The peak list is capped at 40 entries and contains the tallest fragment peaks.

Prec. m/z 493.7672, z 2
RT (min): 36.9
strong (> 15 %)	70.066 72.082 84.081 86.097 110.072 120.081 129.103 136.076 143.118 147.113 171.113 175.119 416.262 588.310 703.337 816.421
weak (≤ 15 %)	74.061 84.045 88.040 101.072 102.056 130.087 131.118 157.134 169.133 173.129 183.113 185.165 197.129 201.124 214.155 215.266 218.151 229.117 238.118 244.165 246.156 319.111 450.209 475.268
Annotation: y1 +R = 175.119, y2 +A = 246.156, y4 +AV = 416.262, y6 +GD = 588.310, y7 +D = 703.337, y8 +L = 816.421, b2 +AV = 171.113, a2 = 143.118, internal LD-CO = 201.124, internal LD = 229.117, immonium V = 72.082, immonium L/I = 86.097, immonium D = 88.040
Hits:
#1 AVLDGDAVAR: very high
Formula: C41H71N13O15 | Calculated monoisotopic mass: 985.5193 Da | Precursor error: +0.6 ppm | Intensity explained: 64% | Cleavages seen: 6 of 9 | Source protein: Solanesyl diphosphate synthase-like protein (SPPS, D7FMC2) | Residues: 430-439 | Protein's organism: Ectocarpus siliculosus | Precursor neutral mass: 985.520 Da | Stretches of unproven order: A1-V2, G5-D6, A7-V8

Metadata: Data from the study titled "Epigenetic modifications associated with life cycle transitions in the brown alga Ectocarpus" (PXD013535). Sampled organism(s): Ectocarpus siliculosus. The study surveys histone post-translational modifications in the brown alga Ectocarpus by mass spectrometry of gel-purified histones. It combines this census with ChIP-seq and RNA-seq of sporophyte and gametophyte generations to relate histone marks to generation-biased gene expression. The deposited runs are identification runs. Sample conditions: strain: Ec32; material: histones from isolated nuclei; extract: acid-extracted histones, SDS-PAGE gel band, protease digest. Digestion of the proteins employed trypsin. Note that the data were acquired on Q Exactive HF-X with HCD fragmentation.